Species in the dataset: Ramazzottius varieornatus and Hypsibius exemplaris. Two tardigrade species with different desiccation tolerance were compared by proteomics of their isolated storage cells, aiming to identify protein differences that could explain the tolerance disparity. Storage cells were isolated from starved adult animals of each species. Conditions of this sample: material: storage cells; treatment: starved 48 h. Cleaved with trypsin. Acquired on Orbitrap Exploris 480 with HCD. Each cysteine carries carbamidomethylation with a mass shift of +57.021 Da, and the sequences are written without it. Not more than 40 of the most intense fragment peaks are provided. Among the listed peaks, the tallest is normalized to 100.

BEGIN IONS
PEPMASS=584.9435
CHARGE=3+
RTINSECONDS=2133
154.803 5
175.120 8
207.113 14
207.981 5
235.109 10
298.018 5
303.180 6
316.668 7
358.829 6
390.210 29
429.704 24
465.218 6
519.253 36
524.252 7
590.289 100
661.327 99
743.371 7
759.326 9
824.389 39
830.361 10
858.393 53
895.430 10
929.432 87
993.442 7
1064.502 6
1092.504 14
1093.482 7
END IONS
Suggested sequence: VTREEQDAYAAESQR [almost certain]
Modifications: none; Calculated monoisotopic mass: 1751.8075 Da; Mass error: +0.7 ppm; Intensity explained: 90%; Backbone bonds with an ion: 9 of 14; Protein's organism: Hypsibius exemplaris; Neutral mass: 1751.809 Da
Annotation:
  175.120 y1
  207.113 internal AY-28
  235.109 internal AY
  303.180 y2
  390.210 y3
  429.704 b7^2
  465.218 b8^2
  519.253 y4
  590.289 y5
  661.327 y6
  743.371 b6
  824.389 y7
  858.393 b7
  895.430 y8
  929.432 b8
  993.442 y9-17
  1064.502 a9
  1092.504 b9